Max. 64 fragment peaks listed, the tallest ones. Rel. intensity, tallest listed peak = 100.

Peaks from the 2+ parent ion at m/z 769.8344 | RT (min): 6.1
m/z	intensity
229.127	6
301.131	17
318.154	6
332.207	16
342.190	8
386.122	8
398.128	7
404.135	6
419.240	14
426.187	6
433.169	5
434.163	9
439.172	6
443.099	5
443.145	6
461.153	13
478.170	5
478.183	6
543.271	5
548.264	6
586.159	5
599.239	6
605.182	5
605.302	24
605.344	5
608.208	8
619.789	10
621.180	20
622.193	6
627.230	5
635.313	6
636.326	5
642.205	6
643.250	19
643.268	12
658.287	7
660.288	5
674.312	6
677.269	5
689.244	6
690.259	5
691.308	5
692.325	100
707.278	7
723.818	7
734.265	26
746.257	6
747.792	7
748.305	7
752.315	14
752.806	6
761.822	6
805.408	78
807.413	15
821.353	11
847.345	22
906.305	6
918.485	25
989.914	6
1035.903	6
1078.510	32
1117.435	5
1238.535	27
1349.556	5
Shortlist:
- [Carbamidomethyl]-DQC[Carbamidomethyl]C[Carbamidomethyl]IISGESGAGK	doubtful, 35%
Neutral mass: 1537.654 Da
Fragment annotation:
229.127	6	?
301.131	17	?
318.154	6	?
332.207	16	?
342.190	8	?
386.122	8	?
398.128	7	?
404.135	6	?
419.240	14	?
426.187	6	?
433.169	5	?
434.163	9	?
439.172	6	?
443.099	5	?
443.145	6	?
461.153	13	b3
478.170	5	?
478.183	6	?
543.271	5	?
548.264	6	y6
586.159	5	?
599.239	6	?
605.182	5	?
605.302	24	?
605.344	5	?
608.208	8	?
619.789	10	y12++
621.180	20	b4
622.193	6	?
627.230	5	?
635.313	6	?
636.326	5	?
642.205	6	?
643.250	19	?
643.268	12	?
658.287	7	?
660.288	5	?
674.312	6	y8-H2O
677.269	5	?
689.244	6	?
690.259	5	?
691.308	5	?
692.325	100	y8
707.278	7	?
723.818	7	?
734.265	26	b5
746.257	6	?
747.792	7	?
748.305	7	?
752.315	14	?
752.806	6	?
761.822	6	?
805.408	78	y9
807.413	15	?
821.353	11	?
847.345	22	b6
906.305	6	?
918.485	25	y10
989.914	6	?
1035.903	6	?
1078.510	32	y11
1117.435	5	?
1238.535	27	y12
1349.556	5	y13-NH3

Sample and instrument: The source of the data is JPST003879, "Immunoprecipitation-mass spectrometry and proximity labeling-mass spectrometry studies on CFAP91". The origin of the sample is Mus musculus. The sample: method: nanoLC-MS/MS, timsTOF Pro. Peptides were generated by digestion with trypsin.